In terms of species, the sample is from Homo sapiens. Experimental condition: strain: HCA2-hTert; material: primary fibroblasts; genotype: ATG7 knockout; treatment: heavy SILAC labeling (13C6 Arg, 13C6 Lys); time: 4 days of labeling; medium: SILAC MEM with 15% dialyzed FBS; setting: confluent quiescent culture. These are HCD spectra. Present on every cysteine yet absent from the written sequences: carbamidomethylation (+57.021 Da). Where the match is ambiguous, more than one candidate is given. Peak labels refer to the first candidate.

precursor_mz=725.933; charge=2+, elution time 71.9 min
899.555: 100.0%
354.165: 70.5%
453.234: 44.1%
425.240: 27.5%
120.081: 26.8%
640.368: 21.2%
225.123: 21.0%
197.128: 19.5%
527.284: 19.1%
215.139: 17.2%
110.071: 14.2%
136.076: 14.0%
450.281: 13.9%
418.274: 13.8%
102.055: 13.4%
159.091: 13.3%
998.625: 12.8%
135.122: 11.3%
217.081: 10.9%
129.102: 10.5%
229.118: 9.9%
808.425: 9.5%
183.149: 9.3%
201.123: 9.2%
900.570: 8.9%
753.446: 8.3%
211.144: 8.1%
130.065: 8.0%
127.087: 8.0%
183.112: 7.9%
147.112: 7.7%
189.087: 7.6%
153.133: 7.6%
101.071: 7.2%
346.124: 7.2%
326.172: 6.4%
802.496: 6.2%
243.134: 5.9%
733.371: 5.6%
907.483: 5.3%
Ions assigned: y1 +K at 147.112, y8 at 802.496, y9 +P at 899.555, y9²⁺ at 450.281, y10 +V at 998.625, b2 +[-17.0265]-QI at 225.123, b3 +E at 354.165, b4 +V at 453.234, y1-H2O at 129.102, a2 at 197.128, a3 at 326.172, a4 at 425.240, EV-CO internal at 201.123, IE-CO internal at 215.139, EV internal at 229.118, IE internal at 243.134, PSASAL internal at 527.284, imm Q at 101.071, imm E at 102.055
Match: [-17.0265]-QIEVVPSASALIIK
Probability correct: 0.90
Also possible: none close
Bonds covered: 6 of 13
Organism: Homo sapiens
Residues whose order the peaks leave open: Q1-I2, S7-I13